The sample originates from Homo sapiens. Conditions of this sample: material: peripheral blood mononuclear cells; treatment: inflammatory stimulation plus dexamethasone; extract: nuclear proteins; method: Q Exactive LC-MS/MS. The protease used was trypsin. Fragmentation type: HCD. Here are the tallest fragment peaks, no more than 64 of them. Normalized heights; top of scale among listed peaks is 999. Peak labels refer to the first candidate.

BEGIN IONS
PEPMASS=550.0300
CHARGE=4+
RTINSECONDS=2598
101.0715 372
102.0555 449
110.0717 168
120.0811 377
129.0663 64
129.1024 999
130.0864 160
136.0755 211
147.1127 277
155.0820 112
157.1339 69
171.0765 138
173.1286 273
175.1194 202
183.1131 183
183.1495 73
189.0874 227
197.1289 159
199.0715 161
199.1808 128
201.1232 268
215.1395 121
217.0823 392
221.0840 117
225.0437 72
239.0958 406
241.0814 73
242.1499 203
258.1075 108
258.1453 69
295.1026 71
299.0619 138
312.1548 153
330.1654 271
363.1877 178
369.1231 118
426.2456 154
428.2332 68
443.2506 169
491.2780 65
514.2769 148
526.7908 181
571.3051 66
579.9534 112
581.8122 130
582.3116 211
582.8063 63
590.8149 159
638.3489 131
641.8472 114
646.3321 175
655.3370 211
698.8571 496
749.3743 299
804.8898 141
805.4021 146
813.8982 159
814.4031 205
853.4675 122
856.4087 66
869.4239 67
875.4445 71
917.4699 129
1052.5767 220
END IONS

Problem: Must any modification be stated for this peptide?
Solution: None.

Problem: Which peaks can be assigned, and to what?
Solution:
- immonium Q, 101.0715
- immonium E, 102.0555
- immonium F, 120.0811
- y1-18, 129.1024
- y1-17, 130.0864
- y1, 147.1127
- internal TS-18, 171.0765
- a2, 173.1286
- b2-18, 183.1131
- internal TS, 189.0874
- internal SE-18, 199.0715
- b2, 201.1232
- internal SE, 217.0823
- internal LQ, 242.1499
- internal QE, 258.1075
- y2-18, 258.1453
- b3-18, 312.1548
- b3, 330.1654
- y3, 363.1877
- b4, 443.2506
- y4, 491.2780
- y9^2+, 526.7908
- b5, 571.3051
- y10-18^2+, 581.8122
- y10-17^2+, 582.3116
- y10^2+, 590.8149
- y5, 638.3489
- y11-18^2+, 646.3321
- y11^2+, 655.3370
- y12^2+, 698.8571
- y13^2+, 749.3743
- y14-18^2+, 804.8898
- y14-17^2+, 805.4021
- y14^2+, 813.8982
- y14^2+ iso1, 814.4031
- y7, 853.4675
- y15-17^2+, 869.4239
- y9, 1052.5767

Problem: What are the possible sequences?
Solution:
* LSELQETSEQAQSKFKSEK, confident

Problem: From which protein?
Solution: FK506-binding protein 15 (FKBP15, Q5T1M5), residues 694 to 712.

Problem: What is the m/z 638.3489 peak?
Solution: The ion observed at m/z 638.3489 is y5. It represents the last 5 residues (FKSEK), charge 1+.